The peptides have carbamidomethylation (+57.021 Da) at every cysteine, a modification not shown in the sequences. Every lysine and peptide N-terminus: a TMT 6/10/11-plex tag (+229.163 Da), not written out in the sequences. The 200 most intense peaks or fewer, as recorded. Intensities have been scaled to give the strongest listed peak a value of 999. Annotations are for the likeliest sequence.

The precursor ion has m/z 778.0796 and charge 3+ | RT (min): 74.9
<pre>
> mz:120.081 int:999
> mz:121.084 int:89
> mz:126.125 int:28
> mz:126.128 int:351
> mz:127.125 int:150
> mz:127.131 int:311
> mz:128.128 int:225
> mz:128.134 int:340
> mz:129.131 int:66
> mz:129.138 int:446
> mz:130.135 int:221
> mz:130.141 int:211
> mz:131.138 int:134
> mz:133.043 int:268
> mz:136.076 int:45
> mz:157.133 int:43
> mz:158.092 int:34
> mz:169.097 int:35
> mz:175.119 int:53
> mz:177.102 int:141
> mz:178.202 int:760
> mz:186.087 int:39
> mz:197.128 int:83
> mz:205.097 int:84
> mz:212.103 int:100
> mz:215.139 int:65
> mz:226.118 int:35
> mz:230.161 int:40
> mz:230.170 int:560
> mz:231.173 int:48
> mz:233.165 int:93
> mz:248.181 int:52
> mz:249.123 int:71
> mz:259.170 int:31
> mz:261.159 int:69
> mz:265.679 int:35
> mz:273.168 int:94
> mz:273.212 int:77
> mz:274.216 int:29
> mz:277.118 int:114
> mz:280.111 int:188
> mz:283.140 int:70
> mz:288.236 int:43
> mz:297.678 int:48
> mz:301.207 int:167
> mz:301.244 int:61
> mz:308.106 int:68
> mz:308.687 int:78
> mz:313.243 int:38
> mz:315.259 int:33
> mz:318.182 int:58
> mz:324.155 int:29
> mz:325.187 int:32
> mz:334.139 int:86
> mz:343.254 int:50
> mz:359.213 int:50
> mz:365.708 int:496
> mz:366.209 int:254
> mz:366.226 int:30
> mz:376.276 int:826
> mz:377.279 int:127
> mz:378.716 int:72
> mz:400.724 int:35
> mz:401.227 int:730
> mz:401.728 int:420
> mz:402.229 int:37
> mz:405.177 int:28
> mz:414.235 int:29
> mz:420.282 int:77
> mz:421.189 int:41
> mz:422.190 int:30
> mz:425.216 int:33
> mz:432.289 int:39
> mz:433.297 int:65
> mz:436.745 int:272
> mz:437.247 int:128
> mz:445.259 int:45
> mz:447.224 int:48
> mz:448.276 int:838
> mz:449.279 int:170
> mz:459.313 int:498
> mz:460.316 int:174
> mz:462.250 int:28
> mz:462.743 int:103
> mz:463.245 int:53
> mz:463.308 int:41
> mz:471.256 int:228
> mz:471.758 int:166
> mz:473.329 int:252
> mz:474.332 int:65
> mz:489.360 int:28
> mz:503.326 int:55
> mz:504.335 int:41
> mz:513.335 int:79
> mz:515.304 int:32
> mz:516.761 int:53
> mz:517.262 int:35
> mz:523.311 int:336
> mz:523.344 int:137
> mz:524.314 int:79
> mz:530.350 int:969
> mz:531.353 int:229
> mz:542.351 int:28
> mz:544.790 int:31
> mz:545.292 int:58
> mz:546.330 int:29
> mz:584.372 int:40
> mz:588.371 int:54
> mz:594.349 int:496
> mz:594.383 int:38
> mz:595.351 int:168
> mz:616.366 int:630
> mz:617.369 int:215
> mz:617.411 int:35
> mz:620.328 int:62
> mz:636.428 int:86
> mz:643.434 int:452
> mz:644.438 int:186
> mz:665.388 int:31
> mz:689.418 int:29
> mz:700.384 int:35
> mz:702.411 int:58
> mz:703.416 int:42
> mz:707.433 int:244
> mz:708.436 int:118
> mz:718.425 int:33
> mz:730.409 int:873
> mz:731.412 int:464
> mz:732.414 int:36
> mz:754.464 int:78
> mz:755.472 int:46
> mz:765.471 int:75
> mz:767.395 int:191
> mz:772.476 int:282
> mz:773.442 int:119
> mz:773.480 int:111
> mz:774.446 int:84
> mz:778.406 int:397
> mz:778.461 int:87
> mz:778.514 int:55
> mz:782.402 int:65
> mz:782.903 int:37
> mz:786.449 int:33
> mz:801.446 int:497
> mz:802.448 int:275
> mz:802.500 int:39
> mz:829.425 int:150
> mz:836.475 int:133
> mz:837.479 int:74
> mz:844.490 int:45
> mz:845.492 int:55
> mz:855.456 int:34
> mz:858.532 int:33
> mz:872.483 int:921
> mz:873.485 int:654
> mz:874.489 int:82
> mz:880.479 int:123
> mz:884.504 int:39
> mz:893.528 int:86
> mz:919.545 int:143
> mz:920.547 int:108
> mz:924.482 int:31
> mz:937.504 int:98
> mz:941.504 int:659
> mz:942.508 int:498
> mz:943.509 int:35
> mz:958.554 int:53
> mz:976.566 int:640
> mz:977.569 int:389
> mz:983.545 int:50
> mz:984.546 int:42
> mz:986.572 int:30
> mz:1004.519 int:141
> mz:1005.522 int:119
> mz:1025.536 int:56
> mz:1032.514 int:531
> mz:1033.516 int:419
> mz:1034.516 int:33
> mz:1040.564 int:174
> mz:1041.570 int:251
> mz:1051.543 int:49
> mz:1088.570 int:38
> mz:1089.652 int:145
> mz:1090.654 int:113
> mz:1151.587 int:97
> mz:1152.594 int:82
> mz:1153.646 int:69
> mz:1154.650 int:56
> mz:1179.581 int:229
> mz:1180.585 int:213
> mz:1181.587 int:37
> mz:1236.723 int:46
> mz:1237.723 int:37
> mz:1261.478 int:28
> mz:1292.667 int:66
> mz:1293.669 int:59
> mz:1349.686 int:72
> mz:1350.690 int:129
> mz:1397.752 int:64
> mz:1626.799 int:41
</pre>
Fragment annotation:
| m/z | ion |
|---|---|
| 376.276 | y1 +K |
| 523.311 | y2 +M[Oxidation] |
| 594.349 | y3 +A |
| 297.678 | y3++ |
| 707.433 | y4 +I |
| 836.475 | y5 +E |
| 983.545 | y6 +F |
| 1040.564 | y7 +G |
| 1153.646 | y8 +L |
| 301.207 | b1 +A |
| 448.276 | b2 +F |
| 616.366 | b4 +PA |
| 730.409 | b5 +N |
| 801.446 | b6 +A |
| 872.483 | b7 +A |
| 1032.514 | b8 +C |
| 1179.581 | b9 +F |
| 1292.667 | b10 +L |
| 1349.686 | b11 +G |
| 459.313 | y2-CH4SO |
| 530.350 | y3-CH4SO |
| 265.679 | y3-CH4SO++ |
| 643.434 | y4-CH4SO |
| 689.418 | y4-H2O |
| 772.476 | y5-CH4SO |
| 919.545 | y6-CH4SO |
| 976.566 | y7-CH4SO |
| 1089.652 | y8-CH4SO |
| 1236.723 | y9-CH4SO |
| 855.456 | b7-NH3 |
| 273.212 | a1 |
| 420.282 | a2 |
| 588.371 | a4 |
| 702.411 | a5 |
| 844.490 | a7 |
| 1004.519 | a8 |
| 1151.587 | a9 |
| 158.092 | internal-AN-CO |
| 169.097 | internal-PA |
| 177.102 | internal-GF-CO |
| 186.087 | internal-AN |
| 205.097 | internal-GF |
| 233.165 | internal-FL-CO |
| 249.123 | internal-FE-CO |
| 261.159 | internal-FL |
| 277.118 | internal-FE |
| 280.111 | internal-CF-CO |
| 283.140 | internal-PAN |
| 308.106 | internal-CF |
| 318.182 | internal-FLG |
| 334.139 | internal-GFE |
| 421.189 | internal-CFL |
| 425.216 | internal-PANAA |
| 447.224 | internal-LGFE |
| 120.081 | imm F |
| 133.043 | imm C(cam) |
| 230.170 | intact tag |
| 126.125 | reporter ion |
| 126.128 | reporter ion |
| 127.125 | reporter ion |
| 127.131 | reporter ion |
| 128.128 | reporter ion |
| 128.134 | reporter ion |
| 129.131 | reporter ion |
| 129.138 | reporter ion |
| 130.135 | reporter ion |
| 130.141 | reporter ion |
| 131.138 | reporter ion |
| 121.084 | imm F isotope |
| 231.173 | intact tag isotope |
| 274.216 | a1 isotope |
| 377.279 | y1 isotope |
| 449.279 | b2 isotope |
| 460.316 | y2-CH4SO isotope |
| 524.314 | y2 isotope |
| 531.353 | y3-CH4SO isotope |
| 595.351 | y3 isotope |
| 617.369 | b4 isotope |
| 644.438 | y4-CH4SO isotope |
| 703.416 | a5 isotope |
| 708.436 | y4 isotope |
| 731.412 | b5 isotope |
| 732.414 | b5 2nd isotope |
| 773.480 | y5-CH4SO isotope |
| 802.448 | b6 isotope |
| 837.479 | y5 isotope |
| 873.485 | b7 isotope |
| 874.489 | b7 2nd isotope |
| 920.547 | y6-CH4SO isotope |
| 977.569 | y7-CH4SO isotope |
| 984.546 | y6 isotope |
| 1005.522 | a8 isotope |
| 1033.516 | b8 isotope |
| 1034.516 | b8 2nd isotope |
| 1090.654 | y8-CH4SO isotope |
| 1152.594 | a9 isotope |
| 1154.650 | y8 isotope |
| 1180.585 | b9 isotope |
| 1181.587 | b9 2nd isotope |
| 1237.723 | y9-CH4SO isotope |
| 1293.669 | b10 isotope |
Candidate sequences:
1. AFPANAACFLGFEIAM[Oxidation]K (0.99)
Modified residues: oxidation on M16
Elemental formula: C102[13C]8H168N22[15N]2O27S2
Calculated mass: 2331.2161 Da
Precursor error: +0.4 ppm
Explained intensity: 68%
Cleavages seen: 15 of 16
Residues whose order the peaks leave open: P3-A4

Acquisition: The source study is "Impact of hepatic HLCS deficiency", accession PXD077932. Organism(s): Mus musculus. Sample details: run type: fraction series; material: liver; genotype: Hlcs floxed; time: 24 h fasted; tmt mix: eGFP-injected control and iCre-injected Hlcs liver knockout; fraction: 12. Peptides were produced with trypsin as the protease. The spectra come from Orbitrap Fusion Lumos, and fragmentation was by HCD.